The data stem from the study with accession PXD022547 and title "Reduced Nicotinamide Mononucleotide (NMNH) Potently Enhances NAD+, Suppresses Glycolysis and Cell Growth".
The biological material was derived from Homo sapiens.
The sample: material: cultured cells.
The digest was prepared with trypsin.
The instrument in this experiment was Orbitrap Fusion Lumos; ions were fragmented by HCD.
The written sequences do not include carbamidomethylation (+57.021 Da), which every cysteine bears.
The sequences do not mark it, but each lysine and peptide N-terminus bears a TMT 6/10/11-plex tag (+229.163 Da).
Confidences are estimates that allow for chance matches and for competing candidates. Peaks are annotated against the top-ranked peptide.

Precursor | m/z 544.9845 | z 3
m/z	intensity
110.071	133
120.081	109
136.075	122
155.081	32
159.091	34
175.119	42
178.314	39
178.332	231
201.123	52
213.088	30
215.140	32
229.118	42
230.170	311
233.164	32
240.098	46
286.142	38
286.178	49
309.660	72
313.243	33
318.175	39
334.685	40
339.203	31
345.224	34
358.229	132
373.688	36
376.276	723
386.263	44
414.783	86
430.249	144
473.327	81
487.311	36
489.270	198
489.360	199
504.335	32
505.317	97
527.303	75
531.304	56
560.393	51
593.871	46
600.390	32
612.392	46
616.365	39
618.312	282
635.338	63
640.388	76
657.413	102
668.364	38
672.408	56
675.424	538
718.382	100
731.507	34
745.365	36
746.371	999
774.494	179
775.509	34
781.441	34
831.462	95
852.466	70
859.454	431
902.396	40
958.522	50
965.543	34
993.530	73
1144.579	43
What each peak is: 376.28: y1 +K, 489.36: y2 +I, 675.42: y4 +EG, 774.49: y5 +V, 358.23: b1 +Q, 489.27: b2 +M, 618.31: b3 +E, 746.37: b4 +Q, 859.45: b5 +I, 958.52: b6 +V, 1144.58: b8 +EG, 657.41: y4-H2O, 831.46: a5, 201.12: int VE-CO, 229.12: int VE, 286.14: int VEG, 230.17: tag ion
Putative IDs:
- QMEQIVEGIK [0.98]
PTMs: only the fixed ones; Formula: C66[13C]8H127N15[15N]2O21S; Calculated mass: 1631.9322 Da; Share of listed intensity explained: 61%; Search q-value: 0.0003; Taxon: Homo sapiens; Measured neutral mass: 1631.932 Da; Order taken from the database: E7-G8